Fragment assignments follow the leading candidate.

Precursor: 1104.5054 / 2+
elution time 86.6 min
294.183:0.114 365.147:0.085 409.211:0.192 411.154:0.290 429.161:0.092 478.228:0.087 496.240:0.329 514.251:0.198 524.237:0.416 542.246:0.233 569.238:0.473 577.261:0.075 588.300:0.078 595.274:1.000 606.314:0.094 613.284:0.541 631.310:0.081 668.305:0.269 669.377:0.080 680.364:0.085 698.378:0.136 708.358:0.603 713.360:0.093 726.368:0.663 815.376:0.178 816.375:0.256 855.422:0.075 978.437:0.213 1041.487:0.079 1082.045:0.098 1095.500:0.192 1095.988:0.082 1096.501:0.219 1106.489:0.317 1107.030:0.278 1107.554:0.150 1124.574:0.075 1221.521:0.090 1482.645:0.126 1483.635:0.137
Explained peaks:
y2	294.183
y3	409.211
y4	569.238
y5	668.305
y6	815.376
y7	978.437
y9	1221.521
y11	1482.645
b4	429.161
b5	542.246
b6	613.284
b7	726.368
b4-H2O	411.154
b5-H2O	524.237
b6-H2O	595.274
b7-H2O	708.358
b8-H2O	855.422
a5	514.251
prec-H2O^2	1095.500
prec-NH3^2	1095.988
Best match: EPSDIAIFNNEYFVC(+57.02)DFK
Certainty: very high, 99%
Runners-up: none
Modifications: carbamidomethylation on C15
Elemental formula: C101H142N22O32S
Monoisotopic mass: 2206.9881 Da
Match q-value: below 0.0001
Residues whose order the peaks leave open: E1-D4, F8-N9, N10-E11, F17-K18

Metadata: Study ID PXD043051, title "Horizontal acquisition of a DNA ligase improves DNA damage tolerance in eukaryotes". Species: Adineta vaga. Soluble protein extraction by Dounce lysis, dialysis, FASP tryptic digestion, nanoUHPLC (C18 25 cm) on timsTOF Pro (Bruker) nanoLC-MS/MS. Conditions of this sample: material: whole animal soluble protein extract. Cleavage enzyme: trypsin. Measurements were performed with timsTOF Pro as the instrument.